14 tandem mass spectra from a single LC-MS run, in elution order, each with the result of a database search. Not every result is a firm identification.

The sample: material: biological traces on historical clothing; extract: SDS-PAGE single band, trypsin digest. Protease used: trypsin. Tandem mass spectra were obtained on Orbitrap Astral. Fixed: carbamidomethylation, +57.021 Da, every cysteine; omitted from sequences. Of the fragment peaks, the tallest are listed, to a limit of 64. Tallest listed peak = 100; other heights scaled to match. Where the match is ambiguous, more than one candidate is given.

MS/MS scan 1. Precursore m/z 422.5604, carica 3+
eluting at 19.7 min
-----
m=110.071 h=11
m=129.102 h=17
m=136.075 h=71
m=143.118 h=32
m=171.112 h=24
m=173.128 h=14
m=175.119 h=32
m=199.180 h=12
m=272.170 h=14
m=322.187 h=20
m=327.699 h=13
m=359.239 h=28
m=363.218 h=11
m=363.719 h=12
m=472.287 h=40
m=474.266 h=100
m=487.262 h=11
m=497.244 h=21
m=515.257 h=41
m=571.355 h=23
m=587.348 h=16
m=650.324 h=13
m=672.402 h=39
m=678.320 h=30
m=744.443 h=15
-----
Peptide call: ERTQYLDALR at M+1
Confidence in the match: 99%
Runners-up: n/a
Theoretical neutral mass: 1263.6571 Da
Matched intensity: 55%
Backbone bonds with an ion: 5 of 9
Interpreted peaks:
175.119  y1 +R
359.239  y3 +AL
474.266  y4 +D
587.348  y5 +L
515.257  b4
678.320  b5 +Y
497.244  b4-H2O
487.262  a4
650.324  a5
136.075  imm(Y)

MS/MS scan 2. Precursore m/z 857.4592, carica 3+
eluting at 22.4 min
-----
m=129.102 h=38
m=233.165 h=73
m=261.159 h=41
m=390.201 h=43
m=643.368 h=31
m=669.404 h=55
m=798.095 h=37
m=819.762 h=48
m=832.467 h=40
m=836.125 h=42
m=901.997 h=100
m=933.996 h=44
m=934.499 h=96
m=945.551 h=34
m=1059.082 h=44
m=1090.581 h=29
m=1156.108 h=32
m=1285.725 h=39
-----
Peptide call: IFEANKPM[Oxidation]LSHPDKIYPGQVLR at M+1
Confidence in the match: 90%
Runners-up: n/a
Theoretical neutral mass: 2568.3523 Da
Matched intensity: 72%
Backbone bonds with an ion: 7 of 21
Interpreted peaks:
669.404  y6
832.467  y7 +Y
945.551  y8 +I
1285.725  y11 +PDK
643.368  y11(2+)
933.996  y16(2+)
1090.581  y19(2+) +ANK
261.159  b2 +IF
390.201  b3 +E
901.997  y16-CH4SO(2+)
233.165  a2
934.499  y16(2+) 13C

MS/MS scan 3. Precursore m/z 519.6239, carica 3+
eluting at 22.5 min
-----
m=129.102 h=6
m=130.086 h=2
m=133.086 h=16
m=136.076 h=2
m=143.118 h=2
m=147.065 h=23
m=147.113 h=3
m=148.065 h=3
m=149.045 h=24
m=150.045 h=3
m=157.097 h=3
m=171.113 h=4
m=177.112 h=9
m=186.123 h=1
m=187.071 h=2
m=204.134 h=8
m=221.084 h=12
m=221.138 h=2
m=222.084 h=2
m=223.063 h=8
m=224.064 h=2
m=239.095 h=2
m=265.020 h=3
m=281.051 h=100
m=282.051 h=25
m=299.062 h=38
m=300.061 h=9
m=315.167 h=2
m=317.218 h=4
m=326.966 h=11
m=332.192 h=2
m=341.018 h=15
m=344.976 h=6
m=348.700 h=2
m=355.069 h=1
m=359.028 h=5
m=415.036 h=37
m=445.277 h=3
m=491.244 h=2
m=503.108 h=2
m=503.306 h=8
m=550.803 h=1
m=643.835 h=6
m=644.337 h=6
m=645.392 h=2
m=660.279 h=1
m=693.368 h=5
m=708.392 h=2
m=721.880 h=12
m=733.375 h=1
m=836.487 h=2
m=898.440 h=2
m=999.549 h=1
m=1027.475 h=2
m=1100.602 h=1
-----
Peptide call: LGVGETYKYEVLGK at M+1
Confidence in the match: 90%
Runners-up: n/a
Theoretical neutral mass: 1554.8294 Da
Matched intensity: 15%
Backbone bonds with an ion: 10 of 13
Interpreted peaks:
147.113  y1 +K
204.134  y2 +G
317.218  y3 +L
708.392  y6 +YEV
836.487  y7 +K
999.549  y8 +Y
1100.602  y9 +T
550.803  y9(2+)
643.835  y11(2+) +GE
693.368  y12(2+) +V
721.880  y13(2+) +G
171.113  b2 +LG
129.102  y1-H2O
130.086  y1-NH3
186.123  y2-H2O
143.118  a2
136.076  imm(Y)
644.337  y11(2+) 13C

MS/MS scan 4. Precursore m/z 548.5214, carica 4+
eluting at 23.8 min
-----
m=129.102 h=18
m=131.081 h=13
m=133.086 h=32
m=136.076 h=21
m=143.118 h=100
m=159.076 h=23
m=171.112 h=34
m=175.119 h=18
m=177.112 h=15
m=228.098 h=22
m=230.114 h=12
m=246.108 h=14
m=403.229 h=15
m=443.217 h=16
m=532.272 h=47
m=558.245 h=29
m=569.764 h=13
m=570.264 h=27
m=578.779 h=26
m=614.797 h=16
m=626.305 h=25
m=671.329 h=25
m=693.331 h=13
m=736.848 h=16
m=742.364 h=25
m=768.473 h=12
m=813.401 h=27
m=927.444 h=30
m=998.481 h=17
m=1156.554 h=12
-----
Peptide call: GTQGEGVRHESLMYLEIDR at M+1
Confidence in the match: 90%
Runners-up: n/a
Theoretical neutral mass: 2189.0535 Da
Matched intensity: 28%
Backbone bonds with an ion: 6 of 18
Interpreted peaks:
175.119  y1 +R
403.229  y3 +ID
532.272  y4 +E
159.076  b2 +GT
569.764  b11(2+)
626.305  b12(2+) +L
131.081  a2
136.076  imm(Y)
570.264  b11(2+) 13C

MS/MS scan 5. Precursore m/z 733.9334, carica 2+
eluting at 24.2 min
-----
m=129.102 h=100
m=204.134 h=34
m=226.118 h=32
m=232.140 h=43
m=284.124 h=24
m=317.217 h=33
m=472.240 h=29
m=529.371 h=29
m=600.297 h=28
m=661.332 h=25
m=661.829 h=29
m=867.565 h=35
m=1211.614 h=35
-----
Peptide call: VDKEQPQLVILGK
Confidence in the match: 90%
Runners-up: n/a
Theoretical neutral mass: 1465.8504 Da
Matched intensity: 60%
Backbone bonds with an ion: 5 of 12
Peptide ends: one end was not made by the enzyme
Interpreted peaks:
204.134  y2 +GK
317.217  y3 +L
529.371  y5 +VI
867.565  y8 +PQL
472.240  b4
600.297  b5 +Q
129.102  y1-H2O

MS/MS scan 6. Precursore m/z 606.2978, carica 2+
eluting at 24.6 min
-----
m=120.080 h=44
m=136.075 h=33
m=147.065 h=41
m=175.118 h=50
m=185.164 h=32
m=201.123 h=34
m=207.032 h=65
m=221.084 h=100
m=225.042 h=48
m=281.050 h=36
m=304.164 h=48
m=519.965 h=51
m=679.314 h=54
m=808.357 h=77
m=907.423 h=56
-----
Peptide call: FGVVEFDANGR at M+1
Confidence in the match: 90%
Runners-up: n/a
Theoretical neutral mass: 1209.5778 Da
Matched intensity: 43%
Backbone bonds with an ion: 4 of 10
Interpreted peaks:
175.118  y1 +R
679.314  y6
808.357  y7 +E
907.423  y8 +V
304.164  b3 +FGV
120.080  imm(F)

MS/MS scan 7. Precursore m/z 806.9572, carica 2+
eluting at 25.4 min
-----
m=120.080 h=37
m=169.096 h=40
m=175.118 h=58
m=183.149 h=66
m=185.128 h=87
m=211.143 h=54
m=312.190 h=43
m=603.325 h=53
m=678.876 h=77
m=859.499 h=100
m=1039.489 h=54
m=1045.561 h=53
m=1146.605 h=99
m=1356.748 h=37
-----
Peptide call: ALAPITGEGLSTQVVR at M+1
Confidence in the match: 90%
Runners-up: n/a
Theoretical neutral mass: 1610.8992 Da
Matched intensity: 83%
Backbone bonds with an ion: 6 of 15
Interpreted peaks:
175.118  y1 +R
859.499  y8
1045.561  y10 +GE
1146.605  y11 +T
1356.748  y13 +PI
678.876  y13(2+)
185.128  b2 +AL
169.096  AP internal
183.149  PI-CO internal
211.143  PI internal
312.190  PIT internal

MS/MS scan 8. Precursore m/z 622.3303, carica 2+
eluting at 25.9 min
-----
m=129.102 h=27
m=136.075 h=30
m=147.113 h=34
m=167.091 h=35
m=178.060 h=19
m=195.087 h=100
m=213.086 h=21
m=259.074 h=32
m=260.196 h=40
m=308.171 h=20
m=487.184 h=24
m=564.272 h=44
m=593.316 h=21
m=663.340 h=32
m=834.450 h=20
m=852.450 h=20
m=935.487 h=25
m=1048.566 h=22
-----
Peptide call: GHINLDFADLK at M+1
Confidence in the match: 99%
Runners-up: n/a
Theoretical neutral mass: 1241.6404 Da
Matched intensity: 57%
Backbone bonds with an ion: 5 of 10
Interpreted peaks:
147.113  y1 +K
260.196  y2 +L
935.487  y8
1048.566  y9 +I
593.316  y10(2+) +H
195.087  b2 +GH
308.171  b3 +I
129.102  y1-H2O
167.091  a2

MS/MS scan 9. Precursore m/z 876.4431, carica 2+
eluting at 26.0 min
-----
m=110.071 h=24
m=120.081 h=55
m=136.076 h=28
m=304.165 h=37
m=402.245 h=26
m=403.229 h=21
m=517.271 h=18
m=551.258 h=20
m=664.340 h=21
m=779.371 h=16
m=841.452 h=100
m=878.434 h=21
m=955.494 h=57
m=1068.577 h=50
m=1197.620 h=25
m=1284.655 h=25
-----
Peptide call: VGFYSEINPQVDAGVR at M+1
Confidence in the match: 99%
Runners-up: n/a
Theoretical neutral mass: 1749.8686 Da
Matched intensity: 78%
Backbone bonds with an ion: 8 of 15
Interpreted peaks:
402.245  y4
517.271  y5 +D
841.452  y8 +PQV
955.494  y9 +N
1068.577  y10 +I
1197.620  y11 +E
1284.655  y12 +S
304.165  b3 +VGF
120.081  imm(F)
136.076  imm(Y)

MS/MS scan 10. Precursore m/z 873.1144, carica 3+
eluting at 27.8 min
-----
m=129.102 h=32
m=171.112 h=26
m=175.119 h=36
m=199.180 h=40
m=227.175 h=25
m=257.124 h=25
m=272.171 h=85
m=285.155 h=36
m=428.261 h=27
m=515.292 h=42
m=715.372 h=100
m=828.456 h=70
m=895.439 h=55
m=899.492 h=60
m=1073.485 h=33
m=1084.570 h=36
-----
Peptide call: AVDTAQIYKNEAEVGQAIAESGVPR at M+1
Confidence in the match: 85%
Runners-up: n/a
Theoretical neutral mass: 2615.3191 Da
Matched intensity: 75%
Backbone bonds with an ion: 9 of 24
Interpreted peaks:
175.119  y1 +R
272.171  y2 +P
428.261  y4 +GV
515.292  y5 +S
715.372  y7 +AE
828.456  y8 +I
899.492  y9 +A
1084.570  y11 +GQ
171.112  b2 +AV
257.124  GQA internal
285.155  VGQ internal

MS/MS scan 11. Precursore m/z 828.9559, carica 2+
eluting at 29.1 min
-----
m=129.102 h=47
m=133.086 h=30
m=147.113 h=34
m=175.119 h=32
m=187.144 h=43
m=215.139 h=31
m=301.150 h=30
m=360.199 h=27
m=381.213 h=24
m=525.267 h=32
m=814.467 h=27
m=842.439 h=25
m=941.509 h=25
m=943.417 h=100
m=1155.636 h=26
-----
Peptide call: KGDTVTLVGFGTFSVK at M+1
Confidence in the match: 90%
Runners-up: n/a
Theoretical neutral mass: 1654.8930 Da
Matched intensity: 40%
Backbone bonds with an ion: 5 of 15
Interpreted peaks:
147.113  y1 +K
842.439  y8
941.509  y9 +V
1155.636  y11 +TL
301.150  b3 +KGD
814.467  b8
129.102  y1-H2O

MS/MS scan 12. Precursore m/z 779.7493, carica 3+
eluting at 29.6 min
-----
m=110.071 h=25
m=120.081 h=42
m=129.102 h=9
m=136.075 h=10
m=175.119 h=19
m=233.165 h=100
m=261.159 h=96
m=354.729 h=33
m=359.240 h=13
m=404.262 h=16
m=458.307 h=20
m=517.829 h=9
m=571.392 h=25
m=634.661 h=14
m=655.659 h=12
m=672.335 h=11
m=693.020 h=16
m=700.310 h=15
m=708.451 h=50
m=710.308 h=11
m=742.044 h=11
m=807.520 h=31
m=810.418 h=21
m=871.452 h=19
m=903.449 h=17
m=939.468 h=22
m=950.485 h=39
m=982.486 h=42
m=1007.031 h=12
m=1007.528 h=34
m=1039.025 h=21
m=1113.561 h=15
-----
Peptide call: IFISAGEHDMAENIVHIVLAR at M+2
Confidence in the match: 90%
Runners-up: n/a
Theoretical neutral mass: 2334.2154 Da
Matched intensity: 60%
Backbone bonds with an ion: 8 of 20
Interpreted peaks:
175.119  y1 +R
359.240  y3 +LA
458.307  y4 +V
571.392  y5 +I
708.451  y6 +H
354.729  y6(2+)
807.520  y7 +V
404.262  y7(2+)
517.829  y9(2+) +NI
261.159  b2 +IF
939.468  b17(2+)
233.165  a2
110.071  imm(H)
120.081  imm(F)

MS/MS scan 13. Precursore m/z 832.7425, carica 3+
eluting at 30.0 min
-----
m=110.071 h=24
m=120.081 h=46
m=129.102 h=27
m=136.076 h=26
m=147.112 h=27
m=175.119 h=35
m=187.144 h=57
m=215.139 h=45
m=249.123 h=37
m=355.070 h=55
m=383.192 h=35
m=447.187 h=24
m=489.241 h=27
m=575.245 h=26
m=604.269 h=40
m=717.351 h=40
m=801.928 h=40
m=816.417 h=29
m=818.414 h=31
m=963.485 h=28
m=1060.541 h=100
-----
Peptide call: TITPGIDYPYGEQPFVLDEQGR at M+1
Confidence in the match: 50%
Runners-up: TITPGIDYPYGQEPFVLDEQGR at M+1 (40%)
More than one peptide fits the precursor and some of the fragments.
Interpreted peaks (first sequence):
175.119  y1 +R
489.241  y4 +EQG
604.269  y5 +D
717.351  y6 +L
816.417  y7 +V
963.485  y8 +F
1060.541  y9 +P
215.139  b2 +TI
187.144  a2
383.192  PGID internal
447.187  PYGE internal
575.245  PYGEQ internal
120.081  imm(F)
136.076  imm(Y)

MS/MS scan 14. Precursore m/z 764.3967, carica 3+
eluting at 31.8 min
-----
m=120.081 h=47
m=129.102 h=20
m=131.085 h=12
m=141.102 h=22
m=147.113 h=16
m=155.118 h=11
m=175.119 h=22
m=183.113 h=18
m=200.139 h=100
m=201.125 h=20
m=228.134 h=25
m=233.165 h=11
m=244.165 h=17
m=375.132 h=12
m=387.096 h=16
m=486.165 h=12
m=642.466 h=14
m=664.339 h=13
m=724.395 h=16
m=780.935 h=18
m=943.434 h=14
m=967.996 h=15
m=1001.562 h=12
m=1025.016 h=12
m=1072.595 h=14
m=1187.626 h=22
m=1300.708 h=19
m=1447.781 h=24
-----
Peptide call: NIQCDVLFLDADEDILLKR at M+1
Confidence in the match: 99%
Runners-up: n/a
Theoretical neutral mass: 2289.1675 Da
Matched intensity: 63%
Backbone bonds with an ion: 10 of 18
Interpreted peaks:
175.119  y1 +R
642.466  y5
1001.562  y8 +DED
1072.595  y9 +A
1187.626  y10 +D
1300.708  y11 +L
1447.781  y12 +F
724.395  y12(2+)
780.935  y13(2+) +L
967.996  y16(2+) +CDV
228.134  b2 +NI
200.139  a2
375.132  CDV internal
120.081  imm(F)